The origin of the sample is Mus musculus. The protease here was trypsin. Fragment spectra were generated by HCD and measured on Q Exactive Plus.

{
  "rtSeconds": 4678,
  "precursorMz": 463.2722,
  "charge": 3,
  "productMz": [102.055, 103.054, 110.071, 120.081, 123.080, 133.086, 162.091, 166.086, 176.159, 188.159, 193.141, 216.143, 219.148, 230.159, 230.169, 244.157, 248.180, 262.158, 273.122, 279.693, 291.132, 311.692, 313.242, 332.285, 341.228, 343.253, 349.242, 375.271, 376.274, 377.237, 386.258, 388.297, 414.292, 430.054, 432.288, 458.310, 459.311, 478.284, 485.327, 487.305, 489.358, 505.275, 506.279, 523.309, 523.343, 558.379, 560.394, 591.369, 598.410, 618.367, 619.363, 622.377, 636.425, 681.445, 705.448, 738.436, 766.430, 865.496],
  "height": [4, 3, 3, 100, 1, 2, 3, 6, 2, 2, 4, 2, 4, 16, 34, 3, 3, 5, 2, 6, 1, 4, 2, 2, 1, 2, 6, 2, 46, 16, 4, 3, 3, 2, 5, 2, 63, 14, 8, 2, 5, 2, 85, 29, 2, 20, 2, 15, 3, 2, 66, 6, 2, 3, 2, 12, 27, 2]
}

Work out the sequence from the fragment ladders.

Precursor record: m/z 463.2722 | charge 3+ | neutral mass 1386.795 Da.

The y series is read from the C-terminus and starts from water plus a proton (19.018):
y1 376.274: +357.256 = K(+229.16)
y2 523.309: +147.035 = M(+15.99)
y3 622.377: +99.068 = V
Step from the final y ion to the whole peptide (MH+): 765.43 = a gap (residues unknown)

b ladder from the N-terminus, baseline proton = 1.007:
b1 377.237: +376.230 = F with the terminal +229.16
b2 506.279: +129.042 = E
b3 619.363: +113.084 = L/I
b4 766.430: +147.067 = F
b5 865.496: +99.066 = V
The last b ion falls 504.30 short of MH+ minus water, which corresponds to a gap that could be K(+229.16) + M(+15.99)

The matched peptide is [+229.1629]-FELFVM[+15.9949]K[+229.1629], calculated mass 1386.799 Da. Caveat: nothing in these steps tells L from I.

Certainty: very high, 99%
Assigned peaks:
m/z 120.081: imm(F)
m/z 506.279: b2
m/z 619.363: b3
m/z 459.311: y2-CH4SO
m/z 376.274: y1
m/z 230.169: tag ion
m/z 523.309: y2
m/z 766.430: b4
m/z 558.379: y3-CH4SO
m/z 377.237: b1
m/z 230.159: y2-CH4SO++
m/z 591.369: a3
m/z 478.284: a2
m/z 738.436: a4
m/z 622.377: y3
m/z 279.693: y3-CH4SO++
m/z 349.242: a1
m/z 262.158: y2++
m/z 102.055: imm(E)
m/z 311.692: y3++
m/z 865.496: b5
m/z 705.448: y4-CH4SO